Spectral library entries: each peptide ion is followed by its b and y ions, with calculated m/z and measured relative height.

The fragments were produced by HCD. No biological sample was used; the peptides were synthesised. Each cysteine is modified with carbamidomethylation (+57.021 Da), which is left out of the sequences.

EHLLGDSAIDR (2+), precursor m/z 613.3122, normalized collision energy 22
267.109	71% "b(2)"
380.193	71% "b(3)"
493.277	29% "b(4)"
548.791	14% "y(10)++"
561.299	14% "y(5)"
733.348	100% "y(7)"
846.432	86% "y(8)"
959.516	86% "y(9)"

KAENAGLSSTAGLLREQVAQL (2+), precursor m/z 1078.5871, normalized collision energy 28
200.139	7% "b(2)"
260.160	9% "y(2)"
329.182	18% "b(3)"
331.198	6% "y(3)"
443.225	7% "b(4)"
514.262	19% "b(5)"
571.283	7% "b(6)"
684.367	35% "b(7)"
771.400	13% "b(8)"
799.928	4% "b(16)++"
843.468	22% "y(7)"
858.432	11% "b(9)"
863.958	26% "b(17)++"
913.492	69% "b(18)++"
949.010	67% "b(19)++"
956.552	20% "y(8)"
959.479	8% "b(10)"
1013.040	100% "b(20)++"
1014.540	6% "y(20)++"
1030.516	12% "b(11)"
1126.658	29% "y(10)"
1197.695	20% "y(11)"
1200.622	5% "b(13)"
1298.743	15% "y(12)"
1313.706	6% "b(14)"
1385.775	15% "y(13)"
1472.807	22% "y(14)"

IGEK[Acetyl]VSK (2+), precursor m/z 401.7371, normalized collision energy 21
147.113	4% "y(1)"
171.113	12% "b(2)"
234.145	7% "y(2)"
300.155	3% "b(3)"
316.684	1% "y(5)++"
333.213	3% "y(3)"
345.195	2% "y(6)++"
470.261	2% "b(4)"
503.319	8% "y(4)"
569.329	2% "b(5)"
632.361	19% "y(5)"
656.361	1% "b(6)"
689.383	100% "y(6)"

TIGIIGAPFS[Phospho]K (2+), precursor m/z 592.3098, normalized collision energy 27
147.113	7% "y(1)"
215.139	52% "b(2)"
272.160	54% "b(3)"
314.111	3% "y(2)"
385.245	33% "b(4)"
400.191	3% "y(7)++"
498.329	8% "b(5)"
558.232	26% "y(4)"
626.387	2% "b(7)"
629.269	8% "y(5)"
686.291	56% "y(6)"
799.375	62% "y(7)"
912.459	8% "y(8)"
969.481	100% "y(9)"

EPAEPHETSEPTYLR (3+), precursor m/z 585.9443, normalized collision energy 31
175.119	14% "y(1)"
227.103	3% "b(2)"
288.203	8% "y(2)"
298.140	2% "b(3)"
325.187	60% "y(5)++"
427.182	2% "b(4)"
451.266	19% "y(3)"
552.314	31% "y(4)"
616.799	13% "y(10)++"
649.367	100% "y(5)"
653.283	6% "b(12)++"
665.325	29% "y(11)++"
765.365	8% "y(13)++"
778.409	6% "y(6)"
865.441	7% "y(7)"
966.489	12% "y(8)"
1095.532	11% "y(9)"

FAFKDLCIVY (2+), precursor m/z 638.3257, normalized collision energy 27
182.081	30% "y(1)"
219.113	9% "b(2)"
281.150	33% "y(2)"
366.181	2% "b(3)"
441.713	34% "b(7)++"
494.276	2% "b(4)"
498.255	11% "b(8)++"
547.789	2% "b(9)++"
609.303	3% "b(5)"
722.387	9% "b(6)"
882.418	71% "b(7)"
910.470	2% "y(7)"
995.502	100% "b(8)"
1057.539	6% "y(8)"
1094.570	17% "b(9)"

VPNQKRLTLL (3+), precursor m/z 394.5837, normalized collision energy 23
132.102	8% "y(1)"
469.283	3% "b(8)++"
493.311	7% "y(8)++"
525.825	16% "b(9)++"
541.838	100% "y(9)++"

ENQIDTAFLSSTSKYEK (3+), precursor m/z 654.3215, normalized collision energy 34
147.113	18% "y(1)"
220.113	1% "y(3)++"
244.093	14% "b(2)"
276.155	7% "y(2)"
372.151	13% "b(3)"
378.200	2% "y(6)++"
421.716	5% "y(7)++"
439.219	20% "y(3)"
465.232	16% "y(8)++"
485.235	3% "b(4)"
521.774	11% "y(9)++"
567.314	11% "y(4)"
595.309	21% "y(10)++"
630.827	12% "y(11)++"
654.346	37% "y(5)"
681.351	11% "y(12)++"
738.864	27% "y(13)++"
755.393	14% "y(6)"
772.347	5% "b(7)"
795.406	10% "y(14)++"
842.425	33% "y(7)"
919.416	2% "b(8)"
929.457	100% "y(8)"
1042.542	43% "y(9)"
1189.610	26% "y(10)"
1260.647	7% "y(11)"
1361.695	2% "y(12)"
1476.722	3% "y(13)"

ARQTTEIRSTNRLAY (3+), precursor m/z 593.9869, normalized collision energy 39
182.081	90% "y(1)"
228.146	39% "b(2)"
229.130	3% "b(4)++"
253.118	20% "y(2)"
344.175	2% "b(6)++"
356.204	19% "b(3)"
400.717	6% "b(7)++"
457.252	22% "b(4)"
478.767	12% "b(8)++"
490.767	6% "y(8)++"
522.303	9% "y(4)"
547.309	79% "y(9)++"
558.299	24% "b(5)"
572.807	8% "b(10)++"
611.831	6% "y(10)++"
629.829	28% "b(11)++"
636.346	11% "y(5)"
662.354	15% "y(11)++"
687.342	100% "b(6)"
712.878	18% "y(12)++"
737.394	15% "y(6)"
776.908	23% "y(13)++"
800.426	17% "b(7)"
824.426	46% "y(7)"

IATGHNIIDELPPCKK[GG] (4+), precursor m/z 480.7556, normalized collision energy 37
185.128	20% "b(2)"
261.156	18% "y(1)"
323.671	9% "y(4)++"
354.195	3% "b(7)++"
372.197	61% "y(5)++"
389.251	31% "y(2)"
468.251	9% "b(9)++"
480.257	23% "b(5)"
532.772	3% "b(10)++"
549.281	30% "y(3)"
589.314	37% "b(11)++"
594.299	44% "b(6)"
646.334	100% "y(4)"
686.367	28% "b(13)++"
707.383	40% "b(7)"
743.387	90% "y(5)"
820.468	8% "b(8)"
935.495	22% "b(9)"
1064.537	21% "b(10)"

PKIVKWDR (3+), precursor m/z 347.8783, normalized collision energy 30
175.119	72% "y(1)"
226.155	26% "b(2)"
238.616	1% "y(3)++"
283.705	4% "b(5)++"
290.146	29% "y(2)"
302.664	11% "y(4)++"
339.239	24% "b(3)"
352.198	8% "y(5)++"
408.740	10% "y(6)++"
438.307	6% "b(4)"
472.787	19% "y(7)++"
476.225	100% "y(3)"
604.320	55% "y(4)"
703.389	58% "y(5)"
816.473	20% "y(6)"

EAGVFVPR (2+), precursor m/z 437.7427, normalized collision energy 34
175.119	13% "y(1)"
201.087	5% "b(2)"
258.108	6% "b(3)"
272.172	40% "y(2)"
371.240	21% "y(3)"
518.309	100% "y(4)"
617.377	6% "y(5)"
674.398	37% "y(6)"
745.436	4% "y(7)"